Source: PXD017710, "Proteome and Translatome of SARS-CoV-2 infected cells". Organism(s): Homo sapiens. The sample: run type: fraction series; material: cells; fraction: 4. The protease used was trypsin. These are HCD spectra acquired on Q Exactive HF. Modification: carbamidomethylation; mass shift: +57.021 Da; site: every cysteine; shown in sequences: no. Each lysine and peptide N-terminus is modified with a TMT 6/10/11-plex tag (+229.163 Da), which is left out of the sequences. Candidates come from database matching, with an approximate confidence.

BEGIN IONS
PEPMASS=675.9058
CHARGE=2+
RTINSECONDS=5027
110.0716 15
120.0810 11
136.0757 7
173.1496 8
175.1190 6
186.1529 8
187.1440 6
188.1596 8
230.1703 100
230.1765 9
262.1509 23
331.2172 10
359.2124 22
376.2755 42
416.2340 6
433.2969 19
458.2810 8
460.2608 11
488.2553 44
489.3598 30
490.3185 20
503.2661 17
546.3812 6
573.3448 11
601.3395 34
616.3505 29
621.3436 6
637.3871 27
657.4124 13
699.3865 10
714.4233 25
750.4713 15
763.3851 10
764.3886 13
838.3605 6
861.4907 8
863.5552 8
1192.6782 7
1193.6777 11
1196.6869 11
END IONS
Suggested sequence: EELLFGGK [0.99]
Modifications: only the fixed ones
Mass error: +0.7 ppm
Share of listed intensity explained: 60%
Source protein: Hexokinase-2 (HK2, P52789)
Position in protein: 316-323
Species: Homo sapiens
Observed mass: 1349.797 Da
Fragment ions:
120.0810  imm(F)
230.1703  cleaved tag
331.2172  a1
359.2124  b1
376.2755  y1
433.2969  y2
460.2608  a2
488.2553  b2
490.3185  y3
573.3448  a3
601.3395  b3
637.3871  y4
714.4233  b4
750.4713  y5
861.4907  b5
863.5552  y6